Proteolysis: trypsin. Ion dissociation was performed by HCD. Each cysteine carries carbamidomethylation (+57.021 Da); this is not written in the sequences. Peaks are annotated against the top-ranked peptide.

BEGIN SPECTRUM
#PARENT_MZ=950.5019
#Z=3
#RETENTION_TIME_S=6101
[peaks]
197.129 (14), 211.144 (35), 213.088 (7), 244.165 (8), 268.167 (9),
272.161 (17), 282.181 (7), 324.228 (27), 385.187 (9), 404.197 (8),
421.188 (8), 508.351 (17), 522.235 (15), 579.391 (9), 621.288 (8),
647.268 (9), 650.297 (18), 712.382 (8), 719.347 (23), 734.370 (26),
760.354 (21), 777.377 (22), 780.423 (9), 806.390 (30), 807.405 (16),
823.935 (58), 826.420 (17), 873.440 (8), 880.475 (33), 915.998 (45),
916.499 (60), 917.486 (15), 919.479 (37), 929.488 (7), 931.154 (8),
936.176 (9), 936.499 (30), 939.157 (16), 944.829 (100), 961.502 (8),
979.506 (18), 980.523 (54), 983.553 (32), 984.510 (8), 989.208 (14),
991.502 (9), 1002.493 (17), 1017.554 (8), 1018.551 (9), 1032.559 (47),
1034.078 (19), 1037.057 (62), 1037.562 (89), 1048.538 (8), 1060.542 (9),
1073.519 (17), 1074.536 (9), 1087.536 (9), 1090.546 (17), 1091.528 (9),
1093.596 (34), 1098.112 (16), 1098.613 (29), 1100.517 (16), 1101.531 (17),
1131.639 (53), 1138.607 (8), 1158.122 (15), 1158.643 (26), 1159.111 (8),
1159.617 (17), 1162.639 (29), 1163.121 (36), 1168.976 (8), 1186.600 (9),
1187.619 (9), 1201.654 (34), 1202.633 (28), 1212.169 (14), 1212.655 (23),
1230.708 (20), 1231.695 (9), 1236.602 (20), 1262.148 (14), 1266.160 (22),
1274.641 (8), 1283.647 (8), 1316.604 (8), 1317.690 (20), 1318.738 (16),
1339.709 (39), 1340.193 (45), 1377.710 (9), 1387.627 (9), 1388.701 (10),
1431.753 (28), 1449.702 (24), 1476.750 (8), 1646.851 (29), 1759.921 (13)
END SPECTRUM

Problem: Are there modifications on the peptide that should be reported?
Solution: Yes. What should be reported: carbamylation on the N-terminus.

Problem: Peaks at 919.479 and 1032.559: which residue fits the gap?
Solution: The interval measures 113.080 and matches leucine or isoleucine (L/I), residue mass 113.084.

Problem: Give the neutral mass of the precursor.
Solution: 2848.484 Da, the result of (m/z minus 1.00728) times 3.

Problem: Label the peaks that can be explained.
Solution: y4 at 421.188, y5 +T at 522.235, y7 +GA at 650.297, y8 +R at 806.390, y9 +I at 919.479, y10 +I at 1032.559, y11 +V at 1131.639, y12 +V at 1230.708, y14 +NS at 1431.753, y15++ +Q at 780.423, y16 +S at 1646.851, y16++ at 823.935, y17 +I at 1759.921, y17++ at 880.475, y18++ +A at 915.998, y19++ +E at 980.523, y20++ +L at 1037.057, y21++ +I at 1093.596, y22++ +E at 1158.122, y23++ +S at 1201.654, y24++ +E at 1266.160, y25++ +F at 1339.709, b6 at 777.377, b9 +LEA at 1090.546, b5-NH3 at 647.268, b6-NH3 at 760.354, b7-NH3 at 873.440, b8-NH3 at 1002.493, b9-NH3 at 1073.519, b10-NH3 at 1186.600, precursor-NH3+++ at 944.829, AIS internal at 272.161, y18++ iso1 at 916.499, y20++ iso1 at 1037.562

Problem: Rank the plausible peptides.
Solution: (+43.01)-KFESEILEAISQNSVVIIRGATGCGK
Confidence: confident, 99%

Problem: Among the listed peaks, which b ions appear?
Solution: b6 and b9.

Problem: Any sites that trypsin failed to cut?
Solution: 2, C-terminal to K1 and R19.